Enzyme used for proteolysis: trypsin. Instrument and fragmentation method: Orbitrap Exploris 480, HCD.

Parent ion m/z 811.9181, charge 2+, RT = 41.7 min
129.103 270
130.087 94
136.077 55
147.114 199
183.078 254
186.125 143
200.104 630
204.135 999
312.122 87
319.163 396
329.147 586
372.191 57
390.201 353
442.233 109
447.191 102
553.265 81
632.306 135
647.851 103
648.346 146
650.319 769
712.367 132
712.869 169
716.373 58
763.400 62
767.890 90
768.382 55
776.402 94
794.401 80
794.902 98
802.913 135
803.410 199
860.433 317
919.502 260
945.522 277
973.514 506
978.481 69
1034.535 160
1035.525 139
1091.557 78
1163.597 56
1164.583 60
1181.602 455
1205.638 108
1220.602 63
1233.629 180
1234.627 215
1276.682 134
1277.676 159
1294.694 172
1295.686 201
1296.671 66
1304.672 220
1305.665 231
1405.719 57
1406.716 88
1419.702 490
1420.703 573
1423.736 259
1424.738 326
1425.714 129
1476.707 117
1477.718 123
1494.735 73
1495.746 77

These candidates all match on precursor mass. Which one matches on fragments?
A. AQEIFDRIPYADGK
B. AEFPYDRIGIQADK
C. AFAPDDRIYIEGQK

A fits best.

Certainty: 0.99
Peak annotations: {"129.103": "y1-H2O", "130.087": "y1-NH3", "136.077": "imm. Y", "147.114": "y1", "183.078": "b2-NH3", "186.125": "y2-H2O", "200.104": "b2", "204.135": "y2", "312.122": "b3-NH3", "319.163": "y3", "329.147": "b3", "372.191": "y4-H2O", "390.201": "y4", "442.233": "b4", "447.191": "int(PYAD)", "553.265": "y5", "632.306": "y6-H2O", "647.851": "y11++", "650.319": "y6", "712.367": "y12++", "712.869": "y12++ isotope", "763.400": "y7", "767.890": "y13-NH3++", "776.402": "y13++", "802.913": "precursor-H2O++", "803.410": "precursor-NH3++", "860.433": "b7", "919.502": "y8", "945.522": "a8", "973.514": "b8", "1034.535": "y9", "1163.597": "y10-H2O", "1164.583": "y10-NH3", "1181.602": "y10", "1205.638": "a10", "1233.629": "b10", "1234.627": "b10 isotope", "1276.682": "y11-H2O", "1277.676": "y11-H2O isotope", "1294.694": "y11", "1295.686": "y11 isotope", "1304.672": "b11", "1305.665": "b11 isotope", "1405.719": "y12-H2O", "1406.716": "y12-NH3", "1419.702": "b12", "1420.703": "b12 isotope", "1423.736": "y12", "1424.738": "y12 isotope", "1476.707": "b13", "1477.718": "b13 isotope"}